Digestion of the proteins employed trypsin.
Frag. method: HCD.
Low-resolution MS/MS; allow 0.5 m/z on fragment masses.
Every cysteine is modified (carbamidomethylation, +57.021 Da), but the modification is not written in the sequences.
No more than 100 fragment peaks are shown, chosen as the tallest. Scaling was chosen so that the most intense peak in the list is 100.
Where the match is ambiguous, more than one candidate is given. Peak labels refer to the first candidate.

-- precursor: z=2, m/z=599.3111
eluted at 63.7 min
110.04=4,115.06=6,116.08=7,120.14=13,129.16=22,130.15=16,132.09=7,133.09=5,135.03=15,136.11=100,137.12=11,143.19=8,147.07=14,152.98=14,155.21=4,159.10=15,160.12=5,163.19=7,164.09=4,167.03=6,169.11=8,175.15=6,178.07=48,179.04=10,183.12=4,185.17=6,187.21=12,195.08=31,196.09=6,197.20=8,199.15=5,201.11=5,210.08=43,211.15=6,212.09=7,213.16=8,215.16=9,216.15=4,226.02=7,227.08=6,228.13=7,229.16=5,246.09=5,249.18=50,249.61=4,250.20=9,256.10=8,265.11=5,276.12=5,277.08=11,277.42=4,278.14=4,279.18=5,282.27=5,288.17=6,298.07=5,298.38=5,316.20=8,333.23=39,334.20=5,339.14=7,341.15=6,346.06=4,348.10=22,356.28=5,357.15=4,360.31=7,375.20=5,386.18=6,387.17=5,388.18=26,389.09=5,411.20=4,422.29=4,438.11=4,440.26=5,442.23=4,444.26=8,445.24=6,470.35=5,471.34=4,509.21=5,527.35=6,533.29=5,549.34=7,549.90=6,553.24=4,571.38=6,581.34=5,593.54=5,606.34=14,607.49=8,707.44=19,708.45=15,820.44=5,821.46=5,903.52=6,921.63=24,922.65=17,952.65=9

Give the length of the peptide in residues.
Length: 10 residues.

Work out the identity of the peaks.
mz,ion
147.07,y(1)
333.23,y(2)
549.34,y(4)
606.34,y(5)
707.44,y(6)
820.44,y(7)
921.63,y(8)
277.08,b(2)
129.16,y(1)-H2O
444.26,y(3)-H2O
903.52,y(8)-H2O
360.31,b(3)-H2O
249.18,a(2)
159.10,imm W
922.65,y(8) isotope

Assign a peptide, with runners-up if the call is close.
YLTLTGSEWK 99%

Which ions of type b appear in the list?
b2.